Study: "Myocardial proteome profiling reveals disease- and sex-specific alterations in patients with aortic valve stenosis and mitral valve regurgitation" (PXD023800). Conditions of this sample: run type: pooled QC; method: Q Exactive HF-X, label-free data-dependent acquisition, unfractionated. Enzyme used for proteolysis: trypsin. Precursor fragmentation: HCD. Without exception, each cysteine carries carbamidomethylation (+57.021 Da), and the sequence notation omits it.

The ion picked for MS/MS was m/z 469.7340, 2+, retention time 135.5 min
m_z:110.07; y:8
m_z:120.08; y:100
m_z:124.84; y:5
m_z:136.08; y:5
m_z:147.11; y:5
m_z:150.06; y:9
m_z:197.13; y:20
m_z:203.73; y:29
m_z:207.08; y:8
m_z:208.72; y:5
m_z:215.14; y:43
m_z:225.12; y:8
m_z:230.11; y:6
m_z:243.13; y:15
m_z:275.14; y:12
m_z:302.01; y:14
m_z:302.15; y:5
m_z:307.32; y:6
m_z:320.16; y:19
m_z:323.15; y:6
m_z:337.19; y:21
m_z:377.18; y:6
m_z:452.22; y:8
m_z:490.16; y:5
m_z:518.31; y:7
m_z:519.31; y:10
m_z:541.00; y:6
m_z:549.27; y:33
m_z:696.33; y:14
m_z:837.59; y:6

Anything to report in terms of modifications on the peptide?
Yes, the peptide is modified: oxidation to kynurenine on W6.

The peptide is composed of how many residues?
7 amino acid residues.

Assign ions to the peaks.
147.11 (y1 +K), 337.19 (y2 +W[Trp->Kynurenin]), 452.22 (y3 +D), 549.27 (y4 +P), 275.14 (y4²⁺), 696.33 (y5 +F), 243.13 (b2 +EL), 320.16 (y2-NH3), 225.12 (b2-H2O), 215.14 (a2), 120.08 (Imm-F)

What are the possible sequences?
ELFPDW[Trp->Kynurenin]K
P(correct): 90%

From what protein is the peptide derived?
Electron transfer flavoprotein-ubiquinone oxidoreductase, mitochondrial (ETFDH, Q16134), residues 126 to 132.